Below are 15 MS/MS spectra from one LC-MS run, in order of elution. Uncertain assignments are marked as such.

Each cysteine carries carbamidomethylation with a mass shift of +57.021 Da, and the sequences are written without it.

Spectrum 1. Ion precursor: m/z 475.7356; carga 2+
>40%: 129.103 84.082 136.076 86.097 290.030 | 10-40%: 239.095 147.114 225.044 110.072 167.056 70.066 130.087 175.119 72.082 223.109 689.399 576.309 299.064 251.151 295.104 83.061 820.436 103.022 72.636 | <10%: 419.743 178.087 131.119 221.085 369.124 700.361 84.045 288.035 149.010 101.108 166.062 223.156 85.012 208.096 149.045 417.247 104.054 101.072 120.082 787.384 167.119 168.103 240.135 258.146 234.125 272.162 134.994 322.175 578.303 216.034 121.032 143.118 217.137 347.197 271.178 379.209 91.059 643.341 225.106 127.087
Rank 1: YSGPE(+14.02)GAQK (prob. 25%); else something else (prob. 75%)
Peak identities: {"Imm-P": 70.066, "Imm-Q-NH3": 84.045, "Imm-K-NH3": 84.082, "Imm-Q": 101.072, "Imm-K": 101.108, "y1-H2O": 129.103, "y1-NH3": 130.087, "Imm-Y": 136.076, "y1": 147.114, "a2": 223.109, "y2-NH3": 258.146, "y6^2": 322.175, "y6": 643.341, "y7": 700.361, "y8": 787.384}

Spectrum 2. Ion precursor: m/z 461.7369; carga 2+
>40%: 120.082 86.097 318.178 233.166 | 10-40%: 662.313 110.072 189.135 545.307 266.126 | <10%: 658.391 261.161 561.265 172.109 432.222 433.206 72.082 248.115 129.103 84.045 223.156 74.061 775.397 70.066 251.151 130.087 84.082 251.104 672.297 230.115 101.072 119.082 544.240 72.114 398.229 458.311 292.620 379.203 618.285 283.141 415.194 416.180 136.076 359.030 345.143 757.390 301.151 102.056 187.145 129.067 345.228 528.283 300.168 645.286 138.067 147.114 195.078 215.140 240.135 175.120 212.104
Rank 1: FLTQDER(+14.02) (prob. 85%); else something else (prob. 15%)
Calculated mass: 921.4556 Da; Matched intensity: 72%; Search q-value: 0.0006; Residues the ladder does not order: none
Peak identities: {"Imm-T": 74.061, "Imm-E-H2O": 84.045, "Imm-L/I": 86.097, "Imm-Q": 101.072, "Imm-E": 102.056, "Imm-F": 120.082, "y1-NH3": 172.109, "internal LT-CO": 187.145, "y1": 189.135, "internal TQ-H2O": 212.104, "internal LT": 215.140, "internal TQ": 230.115, "a2": 233.166, "b2": 261.161, "y2-H2O": 300.168, "y2-NH3": 301.151, "y2": 318.178, "internal TQD": 345.143, "y3-H2O": 415.194, "y3-NH3": 416.180, "y3": 433.206, "y4-NH3": 544.240, "y4": 561.265, "y5-NH3": 645.286, "y5": 662.313, "y6-H2O": 757.390, "y6": 775.397}

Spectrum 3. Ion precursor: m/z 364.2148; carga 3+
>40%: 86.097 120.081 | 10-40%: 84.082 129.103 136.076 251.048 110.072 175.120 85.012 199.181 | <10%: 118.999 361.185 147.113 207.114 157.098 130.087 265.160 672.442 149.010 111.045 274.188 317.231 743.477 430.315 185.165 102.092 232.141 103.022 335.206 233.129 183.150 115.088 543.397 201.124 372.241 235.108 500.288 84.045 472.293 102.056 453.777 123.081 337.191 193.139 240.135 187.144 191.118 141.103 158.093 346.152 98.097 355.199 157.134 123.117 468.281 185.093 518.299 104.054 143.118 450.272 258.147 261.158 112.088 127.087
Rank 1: SPYAELIK(+14.02)R (prob. 75%); else something else (prob. 25%)
Peak identities: {"Imm-E-H2O": 84.045, "Imm-L/I": 86.097, "Imm-E": 102.056, "Imm-R-NH3": 112.088, "Imm-Y": 136.076, "a2": 157.098, "y1-NH3": 158.093, "y1": 175.120, "b2": 185.093, "y2": 317.231, "y8^3": 335.206, "y6^2": 372.241, "y3": 430.315, "y7^2": 453.777, "y4": 543.397, "y5": 672.442, "y6": 743.477}

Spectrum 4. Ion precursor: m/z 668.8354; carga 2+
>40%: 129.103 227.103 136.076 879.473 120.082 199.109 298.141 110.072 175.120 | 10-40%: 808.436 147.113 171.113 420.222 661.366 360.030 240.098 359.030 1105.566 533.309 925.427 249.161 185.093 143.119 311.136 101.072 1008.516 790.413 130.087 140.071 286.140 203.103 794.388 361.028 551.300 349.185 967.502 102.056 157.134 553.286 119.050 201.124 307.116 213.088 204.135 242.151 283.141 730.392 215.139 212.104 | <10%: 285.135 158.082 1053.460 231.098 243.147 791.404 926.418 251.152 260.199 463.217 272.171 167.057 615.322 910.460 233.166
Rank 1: ETPEAFQIASSR with an M+1 precursor (prob. 99%)
Calculated mass: 1334.6466 Da; Matched intensity: 33%; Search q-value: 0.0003; From protein: Deoxyhypusine synthase (KsCSTR_25140, Q1Q435); Residues the ladder does not order: E1-T2
Peak identities: {"Imm-Q": 101.072, "a1": 102.056, "Imm-F": 120.082, "y1": 175.120, "a2": 203.103, "b2-H2O": 213.088, "b2": 231.098, "internal PEA": 298.141, "y3": 349.185, "y4": 420.222, "y5": 533.309, "y10^2": 553.286, "y6": 661.366, "y7-NH3": 791.404, "y7": 808.436, "y8": 879.473, "y9": 1008.516, "y10": 1105.566}

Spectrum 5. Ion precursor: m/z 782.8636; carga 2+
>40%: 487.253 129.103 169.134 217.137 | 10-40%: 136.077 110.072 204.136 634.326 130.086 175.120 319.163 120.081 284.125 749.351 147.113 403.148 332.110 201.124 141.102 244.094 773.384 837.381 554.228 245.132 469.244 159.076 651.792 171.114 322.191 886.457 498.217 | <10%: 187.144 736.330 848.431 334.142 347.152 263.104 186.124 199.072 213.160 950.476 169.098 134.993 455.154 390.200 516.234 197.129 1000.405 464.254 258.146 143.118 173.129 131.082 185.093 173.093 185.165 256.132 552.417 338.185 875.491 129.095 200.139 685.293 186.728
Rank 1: LMQDNNVDFPADGK with an M+1 precursor (prob. 98%)
Calculated mass: 1562.7035 Da; Matched intensity: 48%; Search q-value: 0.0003; Residues the ladder does not order: L1-M2, Q3-N6
Peak identities: {"Imm-F": 120.081, "y1-H2O": 129.103, "y1-NH3": 130.086, "y1": 147.113, "y2-H2O": 186.124, "y2": 204.136, "a2": 217.137, "internal ADG": 244.094, "b2": 245.132, "internal PAD": 284.125, "y3": 319.163, "y4": 390.200, "y5-H2O": 469.244, "y5": 487.253, "y6": 634.326, "y12-NH3^2": 651.792, "y7": 749.351, "y8": 848.431}

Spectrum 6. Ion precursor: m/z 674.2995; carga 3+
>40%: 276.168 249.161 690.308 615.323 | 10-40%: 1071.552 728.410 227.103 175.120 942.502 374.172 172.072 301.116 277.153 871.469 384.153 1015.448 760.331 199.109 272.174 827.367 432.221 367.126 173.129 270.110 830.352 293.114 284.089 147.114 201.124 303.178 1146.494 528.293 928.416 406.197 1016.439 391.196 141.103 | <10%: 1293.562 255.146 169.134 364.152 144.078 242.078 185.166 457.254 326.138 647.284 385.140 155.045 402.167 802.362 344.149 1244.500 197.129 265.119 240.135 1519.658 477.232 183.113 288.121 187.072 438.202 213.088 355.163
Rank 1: NGETVPEFMSTHPSDDTR with an M+1 precursor (prob. 99%)
Calculated mass: 2018.8640 Da; Matched intensity: 53%; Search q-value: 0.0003; Residues the ladder does not order: N1-G2, P6-E7, P13-D15
Peak identities: {"a2": 144.078, "b2-NH3": 155.045, "internal VP-CO": 169.134, "b2": 172.072, "internal TV-CO": 173.129, "y1": 175.120, "internal TV-H2O": 183.113, "internal GE": 187.072, "internal VP": 197.129, "internal PE-CO": 199.109, "internal TV": 201.124, "internal PE": 227.103, "internal GET-H2O": 270.110, "y2": 276.168, "b3-NH3": 284.089, "internal GET": 288.121, "b3": 301.116, "y3-NH3": 374.172, "b4-H2O": 384.153, "b4-NH3": 385.140, "y3": 391.196, "b4": 402.167, "y11^2": 647.284, "y6": 690.308, "y13^2": 760.331, "y7": 827.367, "y8": 928.416, "y9": 1015.448, "y10": 1146.494, "y11": 1293.562, "y13": 1519.658}

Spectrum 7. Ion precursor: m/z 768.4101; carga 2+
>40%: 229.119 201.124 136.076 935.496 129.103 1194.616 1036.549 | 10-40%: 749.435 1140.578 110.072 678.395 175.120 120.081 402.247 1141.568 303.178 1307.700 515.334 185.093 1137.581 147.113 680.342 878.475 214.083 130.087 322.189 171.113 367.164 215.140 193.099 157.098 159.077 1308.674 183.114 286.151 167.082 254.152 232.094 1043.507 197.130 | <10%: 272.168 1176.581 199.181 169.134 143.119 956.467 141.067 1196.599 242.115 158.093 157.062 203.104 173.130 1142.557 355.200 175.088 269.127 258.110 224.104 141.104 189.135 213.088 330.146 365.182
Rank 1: VELGTTGEAYLVNR(+14.02) (prob. 80%); else something else (prob. 20%)
Peak identities: {"Imm-Y": 136.076, "internal GT-H2O": 141.067, "internal LG-CO": 143.119, "internal GT": 159.077, "internal LG": 171.113, "internal TT-H2O": 185.093, "y1": 189.135, "a2": 201.124, "internal TT": 203.104, "b2": 229.119, "internal GEA": 258.110, "y2-NH3": 286.151, "y2": 303.178, "y3": 402.247, "y4": 515.334, "y5": 678.395, "y6": 749.435, "y7": 878.475, "y8": 935.496, "y9": 1036.549, "y11": 1194.616, "y12": 1307.700}

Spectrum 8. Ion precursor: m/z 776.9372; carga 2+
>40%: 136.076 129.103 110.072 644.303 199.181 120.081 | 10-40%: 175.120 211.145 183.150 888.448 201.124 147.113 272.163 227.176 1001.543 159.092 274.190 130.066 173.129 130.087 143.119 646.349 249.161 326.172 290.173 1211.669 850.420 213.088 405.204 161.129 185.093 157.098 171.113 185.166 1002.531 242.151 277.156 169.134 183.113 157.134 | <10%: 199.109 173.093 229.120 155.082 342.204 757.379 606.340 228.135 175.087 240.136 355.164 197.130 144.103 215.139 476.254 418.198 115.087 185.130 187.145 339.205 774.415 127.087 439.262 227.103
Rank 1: ILDPLLNQGAIDE(+14.02)K (prob. 85%); else something else (prob. 15%)
Calculated mass: 1551.8508 Da; Matched intensity: 33%; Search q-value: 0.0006; From protein: NADP-reducing hydrogenase subunit HndC (nuoF, Q1PW49); Residues the ladder does not order: G9-I11
Peak identities: {"y1-H2O": 129.103, "y1-NH3": 130.087, "y1": 147.113, "a2": 199.181, "b2": 227.176, "internal GAI": 242.151, "y2-H2O": 272.163, "y2": 290.173, "internal LDP": 326.172, "b3": 342.204, "y3": 405.204, "b4": 439.262, "y11^2": 606.340, "y6": 646.349, "y7-NH3": 757.379, "y7": 774.415, "y8": 888.448, "y9": 1001.543, "y11": 1211.669}

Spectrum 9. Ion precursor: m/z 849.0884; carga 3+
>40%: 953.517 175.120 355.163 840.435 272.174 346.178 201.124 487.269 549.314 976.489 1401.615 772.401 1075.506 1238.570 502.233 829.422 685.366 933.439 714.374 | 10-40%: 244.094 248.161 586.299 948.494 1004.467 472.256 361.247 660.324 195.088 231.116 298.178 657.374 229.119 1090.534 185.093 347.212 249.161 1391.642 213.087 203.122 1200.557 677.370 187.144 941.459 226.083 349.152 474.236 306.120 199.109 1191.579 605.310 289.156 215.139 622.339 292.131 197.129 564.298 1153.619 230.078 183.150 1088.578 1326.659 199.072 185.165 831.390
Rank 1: SRIDNVSGFNEGDTVIYQGMLTK with an M+1 precursor (prob. 99%)
Calculated mass: 2543.2326 Da; Matched intensity: 34%; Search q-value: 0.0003; From protein: phospholipase D (pld_1, Q1Q2C3); Residues the ladder does not order: S1-D4, E11-D13, T14-V15, G19-M20, T22-K23
Peak identities: {"y2": 248.161, "internal SGF": 292.131, "internal YQG": 349.152, "y3": 361.247, "b4": 472.256, "y5": 549.314, "b5": 586.299, "a6": 657.374, "y6": 677.370, "b6": 685.366, "b7": 772.401, "b8": 829.422, "y7": 840.435, "a9": 948.494, "y8": 953.517, "b9": 976.489, "b10": 1090.534, "b13": 1391.642}

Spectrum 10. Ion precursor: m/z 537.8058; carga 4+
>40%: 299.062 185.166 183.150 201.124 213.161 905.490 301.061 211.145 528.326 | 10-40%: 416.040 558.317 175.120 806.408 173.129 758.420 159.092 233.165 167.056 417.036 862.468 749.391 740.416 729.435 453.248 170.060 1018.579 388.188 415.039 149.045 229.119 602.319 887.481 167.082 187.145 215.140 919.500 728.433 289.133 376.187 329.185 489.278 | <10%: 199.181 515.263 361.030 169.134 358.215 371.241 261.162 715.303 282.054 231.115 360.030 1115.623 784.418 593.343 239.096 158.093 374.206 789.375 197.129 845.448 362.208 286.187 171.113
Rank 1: KISFTNDILPLFTEPQKR with an M+1 precursor (prob. 99%)
Calculated mass: 2146.1786 Da; Matched intensity: 26%; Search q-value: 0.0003; From protein: Putative (Diheme) protein (KsCSTR_35950, Q1Q6M1); Residues the ladder does not order: K1-D7, P15-K17
Peak identities: {"y1-NH3": 158.093, "y1": 175.120, "y2-NH3": 286.187, "y5^2": 329.185, "internal PLF": 358.215, "internal LFT": 362.208, "y7^2": 453.248, "y4": 528.326, "y9^2": 558.317, "y6-H2O": 740.416, "y6": 758.420, "b7-NH3": 789.375, "b7": 806.408, "y7-H2O": 887.481, "y7": 905.490, "b8": 919.500, "y8": 1018.579, "y9": 1115.623}

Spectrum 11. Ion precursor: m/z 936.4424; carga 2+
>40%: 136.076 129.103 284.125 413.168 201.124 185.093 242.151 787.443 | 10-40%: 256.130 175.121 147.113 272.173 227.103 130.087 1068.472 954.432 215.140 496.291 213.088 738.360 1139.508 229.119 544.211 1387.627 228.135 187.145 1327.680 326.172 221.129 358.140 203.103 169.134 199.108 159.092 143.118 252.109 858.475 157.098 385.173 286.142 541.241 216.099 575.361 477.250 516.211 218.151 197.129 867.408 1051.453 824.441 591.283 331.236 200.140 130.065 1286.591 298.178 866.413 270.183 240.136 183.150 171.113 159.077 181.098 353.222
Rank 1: MPEGEPADWAPDLMLAK with an M+1 precursor (prob. 99%)
Calculated mass: 1869.8641 Da; Matched intensity: 27%; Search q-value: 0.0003; Residues the ladder does not order: M1-E3, G4-E5, P6-W9, P11-D12, L13-M14
Peak identities: {"y1-H2O": 129.103, "y1-NH3": 130.087, "y1": 147.113, "Imm-W": 159.092, "y2-H2O": 200.140, "y2-NH3": 201.124, "y2": 218.151, "y3": 331.236, "b3": 358.140, "a5": 516.211, "b5": 544.211, "y5": 575.361, "y7": 787.443, "y8": 858.475, "y12": 1327.680}

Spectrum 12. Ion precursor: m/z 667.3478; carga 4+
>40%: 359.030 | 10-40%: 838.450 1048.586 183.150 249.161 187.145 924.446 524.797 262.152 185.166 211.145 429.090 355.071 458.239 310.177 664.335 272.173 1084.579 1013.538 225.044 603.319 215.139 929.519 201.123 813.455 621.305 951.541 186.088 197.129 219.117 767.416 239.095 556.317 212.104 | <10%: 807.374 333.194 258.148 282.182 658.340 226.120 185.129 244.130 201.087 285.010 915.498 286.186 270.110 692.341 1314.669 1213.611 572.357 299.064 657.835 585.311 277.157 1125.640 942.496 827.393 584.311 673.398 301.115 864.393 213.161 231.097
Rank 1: LYDKLSGMTGTALTEAAEFDKIYK with an M+1 precursor (prob. 90%)
Calculated mass: 2664.3357 Da; Matched intensity: 15%; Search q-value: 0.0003; From protein: Protein translocase subunit SecA (secA, Q1PUK6); Residues the ladder does not order: L1-Y2, D3-L13, F19-I22, Y23-K24
Peak identities: {"a2": 249.161, "b2": 277.157, "y2": 310.177, "y11^2": 657.835, "y11^2+i": 658.340, "y6": 813.455, "y7": 942.496, "y8": 1013.538, "y9": 1084.579, "y10": 1213.611, "y11": 1314.669}

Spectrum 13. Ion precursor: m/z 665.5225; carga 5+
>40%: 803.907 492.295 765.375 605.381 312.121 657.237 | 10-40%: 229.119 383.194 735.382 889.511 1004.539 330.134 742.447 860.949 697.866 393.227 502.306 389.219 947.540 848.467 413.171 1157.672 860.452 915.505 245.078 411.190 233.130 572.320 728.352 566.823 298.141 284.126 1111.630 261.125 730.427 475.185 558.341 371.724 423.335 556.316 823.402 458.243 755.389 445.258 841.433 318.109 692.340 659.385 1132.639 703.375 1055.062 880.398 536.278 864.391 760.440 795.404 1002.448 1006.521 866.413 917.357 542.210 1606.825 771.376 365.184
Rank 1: EAEVEPAEDEDPYKLPDFDKDFHIVFAR with an M+2 precursor (prob. 90%)
Calculated mass: 3320.5514 Da; Matched intensity: 62%; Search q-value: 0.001; Residues the ladder does not order: E1-E3, V4-D11, P12-K14, F18-D19, F26-R28
Peak identities: {"internal EV": 229.119, "internal PY-CO": 233.130, "internal ED": 245.078, "internal PY": 261.125, "internal EPA": 298.141, "b3-H2O": 312.121, "b3": 330.134, "y6^2": 371.724, "internal PYK": 389.219, "y3": 393.227, "b4-H2O": 411.190, "internal PAED": 413.171, "y7^2": 445.258, "internal PDFD": 475.185, "y4": 492.295, "internal PYKL": 502.306, "y13^3": 536.278, "internal PAEDE": 542.210, "y9^2": 566.823, "y5": 605.381, "internal PAEDED": 657.237, "y11^2": 697.866, "y17^3": 703.375, "y6": 742.447, "y12^2": 755.389, "y13-NH3^2": 795.404, "y13^2": 803.907, "y14^2": 860.452, "y14^2+i": 860.949, "y7": 889.511, "y15-H2O^2": 915.505, "y8": 1004.539, "y9": 1132.639, "y13": 1606.825}

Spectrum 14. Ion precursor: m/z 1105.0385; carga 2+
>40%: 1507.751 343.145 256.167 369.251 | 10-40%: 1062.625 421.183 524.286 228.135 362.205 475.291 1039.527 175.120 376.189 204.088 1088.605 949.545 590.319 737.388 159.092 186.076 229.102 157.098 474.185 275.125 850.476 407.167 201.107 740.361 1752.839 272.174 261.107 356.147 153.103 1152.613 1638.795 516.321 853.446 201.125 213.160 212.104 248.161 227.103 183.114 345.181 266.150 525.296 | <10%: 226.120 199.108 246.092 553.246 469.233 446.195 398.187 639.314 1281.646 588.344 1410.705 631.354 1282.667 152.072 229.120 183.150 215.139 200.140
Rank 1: LNPMNMPEEIWITDTTFR with an M+1 precursor (prob. 98%)
Calculated mass: 2207.0391 Da; Matched intensity: 37%; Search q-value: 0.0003; From protein: Citrate (Re)-synthase (cimA, A0A2C9CFY0); Residues the ladder does not order: L1-N2, P3-M4, T15-F17
Peak identities: {"Imm-W": 159.092, "y1": 175.120, "a2": 200.140, "b2": 228.135, "internal NPM": 343.145, "internal PEE": 356.147, "internal PEEI": 469.233, "internal PMNM": 474.185, "y4": 524.286, "b5-NH3": 553.246, "y5": 639.314, "y6": 740.361, "y7": 853.446, "y8": 1039.527, "y9": 1152.613, "y10": 1281.646, "y11": 1410.705, "y12": 1507.751, "y13": 1638.795, "y14": 1752.839}

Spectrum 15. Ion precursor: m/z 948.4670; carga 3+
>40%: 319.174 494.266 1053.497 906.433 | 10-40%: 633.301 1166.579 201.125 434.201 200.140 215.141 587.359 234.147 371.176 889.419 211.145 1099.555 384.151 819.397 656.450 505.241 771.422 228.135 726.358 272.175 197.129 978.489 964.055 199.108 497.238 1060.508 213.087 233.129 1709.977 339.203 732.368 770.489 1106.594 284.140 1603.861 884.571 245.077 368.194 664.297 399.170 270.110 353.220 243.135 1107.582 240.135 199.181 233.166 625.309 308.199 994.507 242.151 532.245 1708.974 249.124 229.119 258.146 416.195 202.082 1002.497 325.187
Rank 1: LGISVVN(+0.98)WHVDDFFNPLYTMPYSK (prob. 65%); else LGISVVNWHVDDFFN(+0.98)PLYTMPYSK (prob. 20%); else something else (prob. 15%)
From protein: Spore protein YkvP/CgeB glycosyl transferase-like domain-containing protein (kustc0635, Q1PVY5)
Peak identities (first sequence): {"y3^2": 199.108, "y2": 234.147, "b4-H2O": 353.220, "y4": 494.266, "y5": 625.309, "y6": 726.358, "y7": 889.419, "y8": 1002.497, "y9": 1099.555, "b10": 1106.594, "b20-H2O^2": 1166.579}

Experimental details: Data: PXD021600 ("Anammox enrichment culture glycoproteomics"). Species listed for the study: Candidatus Kuenenia stuttgartensis and Candidatus Brocadia sapporoensis. Sample details: material: enrichment culture biomass. The peptides result from digestion with trypsin. The peptide ions were fragmented by HCD; the mass spectrometer was Q Exactive.